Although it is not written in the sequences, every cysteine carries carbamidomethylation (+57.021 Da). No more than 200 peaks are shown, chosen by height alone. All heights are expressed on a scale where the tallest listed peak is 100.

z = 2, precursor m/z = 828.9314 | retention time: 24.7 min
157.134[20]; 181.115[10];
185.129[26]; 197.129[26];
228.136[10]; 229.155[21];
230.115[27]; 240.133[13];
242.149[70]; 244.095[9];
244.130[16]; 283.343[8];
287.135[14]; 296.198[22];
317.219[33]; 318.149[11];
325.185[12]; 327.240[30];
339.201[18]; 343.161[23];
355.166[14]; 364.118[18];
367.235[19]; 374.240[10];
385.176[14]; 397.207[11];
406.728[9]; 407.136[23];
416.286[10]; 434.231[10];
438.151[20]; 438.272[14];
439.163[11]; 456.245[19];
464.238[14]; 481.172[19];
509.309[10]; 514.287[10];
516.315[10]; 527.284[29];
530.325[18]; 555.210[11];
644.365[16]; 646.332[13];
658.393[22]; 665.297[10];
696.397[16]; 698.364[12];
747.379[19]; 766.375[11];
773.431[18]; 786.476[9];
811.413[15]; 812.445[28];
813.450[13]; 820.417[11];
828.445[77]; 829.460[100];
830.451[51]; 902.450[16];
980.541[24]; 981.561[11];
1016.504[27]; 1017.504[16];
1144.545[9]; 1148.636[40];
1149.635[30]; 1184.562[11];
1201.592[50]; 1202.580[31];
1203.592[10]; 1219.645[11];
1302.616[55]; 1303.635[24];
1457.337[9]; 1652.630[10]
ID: LAGLTGQNEDQNVGIK [99%]
Modifications: none | Chemical formula: C69H117N21O26 | Bond coverage: 11 of 15 | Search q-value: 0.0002 | Measured neutral mass: 1655.848 Da
Ions assigned: 157.13 a2 | 185.13 b2 | 242.15 b3 | 287.14 TGQ internal | 317.22 y3 | 416.29 y4 | 438.27 b5-H2O | 530.33 y5 | 658.39 y6 | 820.42 precursor-NH3++ | 902.45 y8 | 1016.50 y9 | 1017.50 y9 13C | 1144.55 y10 | 1184.56 y11-NH3 | 1201.59 y11 | 1302.62 y12

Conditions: Enzyme: trypsin. Instrument: Orbitrap Exploris 240 (fragmentation by HCD).